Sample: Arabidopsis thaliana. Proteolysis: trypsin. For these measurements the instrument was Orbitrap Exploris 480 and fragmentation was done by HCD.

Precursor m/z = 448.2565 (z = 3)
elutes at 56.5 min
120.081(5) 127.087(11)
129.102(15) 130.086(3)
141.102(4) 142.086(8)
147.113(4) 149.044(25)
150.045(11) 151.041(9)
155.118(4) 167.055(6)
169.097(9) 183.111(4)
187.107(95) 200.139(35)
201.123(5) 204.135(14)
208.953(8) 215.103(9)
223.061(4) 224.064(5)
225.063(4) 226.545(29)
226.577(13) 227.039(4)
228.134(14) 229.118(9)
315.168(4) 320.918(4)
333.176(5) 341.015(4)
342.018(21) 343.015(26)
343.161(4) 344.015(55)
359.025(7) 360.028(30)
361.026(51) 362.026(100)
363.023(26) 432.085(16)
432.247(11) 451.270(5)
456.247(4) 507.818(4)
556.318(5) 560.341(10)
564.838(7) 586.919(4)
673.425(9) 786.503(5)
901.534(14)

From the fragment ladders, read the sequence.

The precursor ion at m/z 448.2565 carries charge 3+, so its neutral mass is 1341.748 Da.

y ladder (C-terminus first), start = water + proton (19.018):
y1 147.113: +128.095 = K
y2 204.135: +57.022 = G
y3 333.176: +129.041 = E
y4 432.247: +99.071 = V
y5 560.341: +128.094 = K
y6 673.425: +113.084 = L/I
y7 786.503: +113.078 = L/I
y8 901.534: +115.031 = D
The whole peptide (MH+) lies 441.22 above the last y ion, matching a gap that this step does not resolve

Sequence with mass gaps: (441.22 Da)DLLKVEGK. Read L as L or I.

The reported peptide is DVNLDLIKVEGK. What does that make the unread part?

Gap 441.22 -> DVNL (441.222)
Whole peptide: calculated 1341.750 Da, measured 1341.748.

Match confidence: 99%
Peak identities:
mz,ion
129.102,y(1)-H2O
130.086,y(1)-NH3
147.113,y(1)
187.107,a(2)
204.135,y(2)
215.103,b(2)
315.168,y(3)-H2O
333.176,y(3)
343.161,internal NLD
432.247,y(4)
451.270,y(8)^2
456.247,internal NLDL
507.818,y(9)^2
556.318,y(10)-NH3^2
560.341,y(5)
564.838,y(10)^2
673.425,y(6)
786.503,y(7)
901.534,y(8)